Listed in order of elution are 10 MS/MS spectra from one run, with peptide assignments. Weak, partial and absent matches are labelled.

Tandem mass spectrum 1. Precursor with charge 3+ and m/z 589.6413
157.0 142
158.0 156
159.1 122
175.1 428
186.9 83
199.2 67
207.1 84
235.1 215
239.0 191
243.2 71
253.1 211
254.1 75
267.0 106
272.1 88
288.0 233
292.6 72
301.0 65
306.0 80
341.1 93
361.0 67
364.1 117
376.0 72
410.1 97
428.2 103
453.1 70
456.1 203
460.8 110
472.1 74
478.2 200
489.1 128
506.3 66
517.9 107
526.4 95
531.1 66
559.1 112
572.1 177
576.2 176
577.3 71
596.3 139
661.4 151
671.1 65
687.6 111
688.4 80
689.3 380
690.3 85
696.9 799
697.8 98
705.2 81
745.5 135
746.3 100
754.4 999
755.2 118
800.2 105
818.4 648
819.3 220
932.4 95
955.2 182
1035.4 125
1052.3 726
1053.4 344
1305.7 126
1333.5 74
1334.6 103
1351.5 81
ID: MKDALRPHELSQGQ[Deamidated]R [fairly high]; or MKDALRPHELSQ[Deamidated]GQR [very low]
Localization is not certain.
Modifications: deamidation on Q14 | Protein: Uncharacterized protein ORF127 (ORF127, F1D1F0) | Precursor neutral mass: 1765.902 Da
Peaks accounted for for the first candidate: y(1) (175.1) | y(3) (361.0) | y(4) (489.1) | y(5) (576.2) | y(6) (689.3) | y(7)²⁺ (410.1) | y(8)²⁺ (478.2) | y(9) (1052.3) | y(11)²⁺ (661.4) | y(12)²⁺ (696.9) | y(13)²⁺ (754.4) | y(1)-H2O (157.0) | y(1)-NH3 (158.0) | y(4)-NH3 (472.1) | y(9)-NH3 (1035.4) | y(13)-H2O²⁺ (745.5) | b(8)-NH3 (932.4) | b(5) or y(5)-NH3 (559.1) | y(7) or y(14)²⁺ (818.4) | y(5) isotope (577.3) | y(6) isotope (690.3) | y(9) isotope (1053.4)

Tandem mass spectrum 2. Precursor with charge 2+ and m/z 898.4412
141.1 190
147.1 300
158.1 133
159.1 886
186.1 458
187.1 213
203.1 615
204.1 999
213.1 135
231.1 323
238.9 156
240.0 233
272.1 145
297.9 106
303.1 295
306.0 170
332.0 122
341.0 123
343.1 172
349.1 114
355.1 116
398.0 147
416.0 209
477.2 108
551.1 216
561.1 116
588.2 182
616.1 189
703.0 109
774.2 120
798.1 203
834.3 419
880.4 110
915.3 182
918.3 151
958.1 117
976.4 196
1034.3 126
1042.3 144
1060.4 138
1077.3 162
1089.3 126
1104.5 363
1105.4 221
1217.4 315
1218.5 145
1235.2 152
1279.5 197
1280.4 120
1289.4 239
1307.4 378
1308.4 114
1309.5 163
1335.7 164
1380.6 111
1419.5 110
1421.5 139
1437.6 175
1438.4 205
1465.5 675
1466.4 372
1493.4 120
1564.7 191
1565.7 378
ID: TEQGYIADRN[Deamidated]ASWVGK [fairly high]
Modifications: deamidation on N10 | Protein: Conserved structural protein (ORF84, F1D1A6) | Precursor neutral mass: 1794.868 Da
Peaks accounted for: y(1) (147.1) | y(2) (204.1) | y(3) (303.1) | y(8) (918.3) | y(10) (1104.5) | y(11) (1217.4) | y(12) (1380.6) | y(13) (1437.6) | y(14) (1565.7) | b(2) (231.1) | b(4) (416.0) | b(9) (1034.3) | b(12) (1307.4) | y(2)-H2O (186.1) | b(2)-H2O (213.1) | b(3)-H2O (341.0) | b(12)-H2O (1289.4) | a(2) (203.1) | a(5) (551.1) | a(12) (1279.5) | a(14) (1564.7) | immonium W (159.1) | y(10) isotope (1105.4) | y(11) isotope (1218.5) | b(12) isotope (1308.4)

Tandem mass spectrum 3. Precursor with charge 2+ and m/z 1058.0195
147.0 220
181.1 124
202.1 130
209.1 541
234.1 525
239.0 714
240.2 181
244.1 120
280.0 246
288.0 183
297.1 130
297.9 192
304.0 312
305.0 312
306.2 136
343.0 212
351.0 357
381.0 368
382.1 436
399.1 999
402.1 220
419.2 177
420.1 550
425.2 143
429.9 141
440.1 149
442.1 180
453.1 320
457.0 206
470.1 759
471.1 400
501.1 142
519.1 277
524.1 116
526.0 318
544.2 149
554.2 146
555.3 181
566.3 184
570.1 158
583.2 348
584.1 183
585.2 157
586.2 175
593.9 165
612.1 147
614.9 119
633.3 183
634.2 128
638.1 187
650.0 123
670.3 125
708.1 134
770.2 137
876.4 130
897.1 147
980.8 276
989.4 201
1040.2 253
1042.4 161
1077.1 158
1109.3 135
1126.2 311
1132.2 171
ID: FNHAISNLDNINENVN[Deamidated]ASK [medium]; or FNHAISNLDNINEN[Deamidated]VNASK [very low]
Localization is not certain.
Protein: Flagellin D (flaD, P0C6C6) | Precursor neutral mass: 2114.024 Da
Peaks accounted for for the first candidate: y(1) (147.0) | y(2) (234.1) | y(4) (420.1) | y(5) (519.1) | y(6) (633.3) | y(8) (876.4) | y(9) (989.4) | b(3) (399.1) | b(4) (470.1) | b(5) (583.2) | b(6) (670.3) | y(3)-NH3 (288.0) | y(4)-H2O (402.1) | y(5)-H2O (501.1) | b(2)-H2O (244.1) | b(3)-H2O (381.0) | b(3)-NH3 (382.1) | b(4)-NH3 (453.1) | b(10)-NH3 (1109.3) | a(4) (442.1)

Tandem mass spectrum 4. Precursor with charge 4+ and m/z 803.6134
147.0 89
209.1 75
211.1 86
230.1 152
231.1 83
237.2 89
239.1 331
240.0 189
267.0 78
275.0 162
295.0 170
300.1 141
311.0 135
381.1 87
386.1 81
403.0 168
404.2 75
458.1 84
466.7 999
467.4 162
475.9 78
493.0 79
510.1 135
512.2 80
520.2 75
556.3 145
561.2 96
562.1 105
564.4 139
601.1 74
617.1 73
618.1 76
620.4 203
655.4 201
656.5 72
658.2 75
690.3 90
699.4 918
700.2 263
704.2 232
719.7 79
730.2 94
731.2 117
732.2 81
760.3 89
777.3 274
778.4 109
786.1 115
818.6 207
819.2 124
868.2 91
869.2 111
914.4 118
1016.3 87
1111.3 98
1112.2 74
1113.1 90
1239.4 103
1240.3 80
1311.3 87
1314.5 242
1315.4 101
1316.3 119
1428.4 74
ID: QQM[Oxidation]TNLHAGDQAYM[Dioxidation]FLPSDTHSETGQGAK [fairly high]
Modifications: oxidation on M3 and dioxidation on M14 | Protein: Uncharacterized protein ORF127 (ORF127, F1D1F0) | Precursor neutral mass: 3210.424 Da
Peaks accounted for: y(1) (147.0) | y(3) (275.0) | y(4) (403.0) | y(6) (561.2) | y(7) (690.3) | y(8) (777.3) | y(9) (914.4) | y(13) (1314.5) | b(14)²⁺ (819.2) | y(8)-NH3 (760.3) | b(2)-H2O (239.1) | b(5)-H2O (601.1) | a(6) (704.2) | b(3)-H2O or y(4)-NH3 (386.1) | b(7) or y(16)²⁺ (869.2) | y(8) isotope (778.4) | y(13) isotope (1315.4)

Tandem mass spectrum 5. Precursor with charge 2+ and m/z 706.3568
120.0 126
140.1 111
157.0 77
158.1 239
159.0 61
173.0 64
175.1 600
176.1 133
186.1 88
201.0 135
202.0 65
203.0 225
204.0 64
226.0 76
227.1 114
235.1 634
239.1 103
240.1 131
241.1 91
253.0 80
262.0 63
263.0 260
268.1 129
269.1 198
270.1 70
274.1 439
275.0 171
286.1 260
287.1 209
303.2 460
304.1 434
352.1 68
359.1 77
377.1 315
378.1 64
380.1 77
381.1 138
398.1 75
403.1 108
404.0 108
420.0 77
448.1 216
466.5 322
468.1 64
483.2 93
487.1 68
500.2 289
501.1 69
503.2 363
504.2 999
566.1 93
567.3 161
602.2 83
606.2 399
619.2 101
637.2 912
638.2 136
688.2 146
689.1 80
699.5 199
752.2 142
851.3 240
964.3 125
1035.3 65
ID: unidentified
Precursor neutral mass: 1410.699 Da

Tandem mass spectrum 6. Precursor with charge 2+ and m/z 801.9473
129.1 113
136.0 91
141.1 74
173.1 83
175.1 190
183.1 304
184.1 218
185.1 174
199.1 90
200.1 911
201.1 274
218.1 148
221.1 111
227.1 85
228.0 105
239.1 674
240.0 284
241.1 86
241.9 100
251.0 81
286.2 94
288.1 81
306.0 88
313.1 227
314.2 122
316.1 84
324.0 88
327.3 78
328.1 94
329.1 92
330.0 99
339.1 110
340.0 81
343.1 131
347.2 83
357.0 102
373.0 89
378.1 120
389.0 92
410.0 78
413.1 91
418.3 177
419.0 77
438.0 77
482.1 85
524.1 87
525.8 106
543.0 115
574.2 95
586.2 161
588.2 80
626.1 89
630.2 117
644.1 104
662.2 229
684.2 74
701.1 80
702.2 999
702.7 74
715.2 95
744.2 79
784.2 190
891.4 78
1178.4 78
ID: AQILSQASSSVLAQ[Deamidated]AK [high]
Modifications: deamidation on Q14 | Protein: Flagellin C (flaC, P0C6C5) | Precursor neutral mass: 1601.880 Da
Peaks accounted for: y(2) (218.1) | y(3) (347.2) | y(4) (418.3) | y(6) (630.2) | y(9) (891.4) | y(14)²⁺ (702.2) | b(2) (200.1) | b(3) (313.1) | y(1)-H2O (129.1) | b(2)-NH3 (183.1) | a(7) (684.2)

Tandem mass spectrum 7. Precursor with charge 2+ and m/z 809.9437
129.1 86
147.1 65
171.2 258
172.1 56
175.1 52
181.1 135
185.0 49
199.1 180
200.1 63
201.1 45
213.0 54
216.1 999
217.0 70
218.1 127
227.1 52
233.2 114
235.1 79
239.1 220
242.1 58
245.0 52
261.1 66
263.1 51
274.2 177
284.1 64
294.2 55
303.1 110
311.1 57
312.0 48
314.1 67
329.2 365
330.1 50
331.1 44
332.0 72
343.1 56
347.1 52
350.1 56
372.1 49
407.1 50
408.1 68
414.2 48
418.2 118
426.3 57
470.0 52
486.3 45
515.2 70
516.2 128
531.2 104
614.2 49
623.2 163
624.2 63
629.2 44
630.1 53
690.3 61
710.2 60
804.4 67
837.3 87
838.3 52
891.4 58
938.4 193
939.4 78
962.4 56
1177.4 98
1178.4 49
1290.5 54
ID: SQILSQASSSVLAQ[Deamidated]AK [high]
Modifications: deamidation on Q14 | Protein: Flagellin D (flaD, P0C6C6) | Precursor neutral mass: 1617.873 Da
Peaks accounted for: y(1) (147.1) | y(2) (218.1) | y(3) (347.1) | y(4) (418.2) | y(5) (531.2) | y(8) (804.4) | y(9) (891.4) | y(10) (962.4) | y(12) (1177.4) | b(2) (216.1) | b(3) (329.2) | y(1)-H2O (129.1) | b(2)-NH3 (199.1) | b(3)-H2O (311.1) | a(4) (414.2) | y(12) isotope (1178.4)

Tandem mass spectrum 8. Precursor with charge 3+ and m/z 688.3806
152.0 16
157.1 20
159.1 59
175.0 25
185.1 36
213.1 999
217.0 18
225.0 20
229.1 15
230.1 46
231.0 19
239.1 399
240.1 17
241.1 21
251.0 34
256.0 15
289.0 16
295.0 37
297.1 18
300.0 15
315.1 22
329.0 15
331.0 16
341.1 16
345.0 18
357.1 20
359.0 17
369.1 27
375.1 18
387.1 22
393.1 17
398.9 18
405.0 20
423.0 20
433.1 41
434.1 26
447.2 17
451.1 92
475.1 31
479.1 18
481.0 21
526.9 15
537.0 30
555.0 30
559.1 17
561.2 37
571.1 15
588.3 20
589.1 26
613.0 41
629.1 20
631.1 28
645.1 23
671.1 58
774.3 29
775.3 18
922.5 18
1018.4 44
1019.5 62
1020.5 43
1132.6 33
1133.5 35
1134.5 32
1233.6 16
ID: TGAIN[Deamidated]TTTAVNPFSVLATKR [low]; or TGAINTTTAVN[Deamidated]PFSVLATKR [very low]
Localization is not certain.
Precursor neutral mass: 2062.120 Da
Peaks accounted for for the first candidate: y(1) (175.0) | y(4) (475.1) | y(7) (774.3) | y(9) (1018.4) | y(10) (1132.6) | b(2) (159.1) | b(3) (230.1) | y(1)-H2O (157.1) | y(3)-NH3 (387.1) | a(4) (315.1) | y(7) isotope (775.3)

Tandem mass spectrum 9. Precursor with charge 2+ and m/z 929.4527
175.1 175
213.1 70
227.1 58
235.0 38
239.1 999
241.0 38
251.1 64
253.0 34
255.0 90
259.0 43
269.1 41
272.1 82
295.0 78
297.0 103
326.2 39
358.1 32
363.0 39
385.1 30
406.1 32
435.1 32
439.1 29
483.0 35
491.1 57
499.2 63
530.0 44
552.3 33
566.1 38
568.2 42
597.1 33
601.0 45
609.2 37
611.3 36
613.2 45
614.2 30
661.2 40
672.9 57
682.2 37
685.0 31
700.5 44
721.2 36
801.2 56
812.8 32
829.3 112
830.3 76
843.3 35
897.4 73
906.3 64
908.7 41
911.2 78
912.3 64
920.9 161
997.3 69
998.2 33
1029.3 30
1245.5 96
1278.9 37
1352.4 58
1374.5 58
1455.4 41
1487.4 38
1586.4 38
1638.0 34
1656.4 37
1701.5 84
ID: RDVIESEVSYACMVTR [high]
Modifications: none | Protein: Putative major head protein (ORF122, F1D1E5) | Precursor neutral mass: 1856.891 Da
Peaks accounted for: y(1) (175.1) | y(5) (609.2) | y(7) (843.3) | y(9) (1029.3) | y(11) (1245.5) | y(12) (1374.5) | b(2) (272.1) | b(5) (613.2) | b(7) (829.3) | y(2)-NH3 (259.0) | y(3)-NH3 (358.1) | b(2)-NH3 (255.0) | b(6)-H2O (682.2) | b(7) isotope (830.3)

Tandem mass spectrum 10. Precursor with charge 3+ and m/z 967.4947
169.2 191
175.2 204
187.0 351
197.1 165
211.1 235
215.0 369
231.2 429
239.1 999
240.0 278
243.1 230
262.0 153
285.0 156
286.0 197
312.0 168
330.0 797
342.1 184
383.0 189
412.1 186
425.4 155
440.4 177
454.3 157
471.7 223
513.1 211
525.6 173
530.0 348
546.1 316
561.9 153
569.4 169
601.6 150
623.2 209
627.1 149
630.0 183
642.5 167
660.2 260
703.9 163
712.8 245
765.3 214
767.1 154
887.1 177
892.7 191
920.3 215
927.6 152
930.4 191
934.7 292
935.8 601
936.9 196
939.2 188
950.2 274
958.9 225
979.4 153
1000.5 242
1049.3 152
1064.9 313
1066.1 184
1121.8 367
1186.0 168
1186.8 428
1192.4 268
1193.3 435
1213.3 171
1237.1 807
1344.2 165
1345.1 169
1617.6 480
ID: VDDVTEIEQVRPLVDE[Methyl]EFINGWQR [medium]; or VDDVTEIEQVRPLVDEE[Methyl]FINGWQR [very low]; or VDDVTEIEQVRPLVD[Methyl]EEFINGWQR [very low]
Localization is not certain.
Protein: Uncharacterized protein ORF71 (ORF71, F1D193) | Precursor neutral mass: 2899.462 Da
Peaks accounted for for the first candidate: y(1) (175.2) | y(4) (546.1) | y(5) (660.2) | y(7) (920.3) | y(8) (1049.3) | y(9) (1192.4) | y(11)²⁺ (703.9) | y(14)²⁺ (887.1) | y(16)²⁺ (1000.5) | y(18)²⁺ (1121.8) | y(19)²⁺ (1186.0) | y(20)²⁺ (1237.1) | y(23)³⁺ (934.7) | b(2) (215.0) | b(3) (330.0) | b(5) (530.0) | y(2)-H2O (285.0) | y(2)-NH3 (286.0) | y(15)-H2O²⁺ (927.6) | b(2)-H2O (197.1) | b(3)-H2O (312.0) | a(2) (187.0) | y(17)²⁺ or b(18)²⁺ (1064.9)

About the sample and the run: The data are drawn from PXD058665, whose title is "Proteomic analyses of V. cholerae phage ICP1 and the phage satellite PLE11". The study's record names Vibrio cholerae O1 biovar El Tor str. N16961 and Vibrio phage ICP1_2006_E. Cleaved with trypsin. Spectra were acquired by HCD fragmentation; the instrument was Orbitrap Fusion Lumos. Fragment tolerance: 0.5 m/z.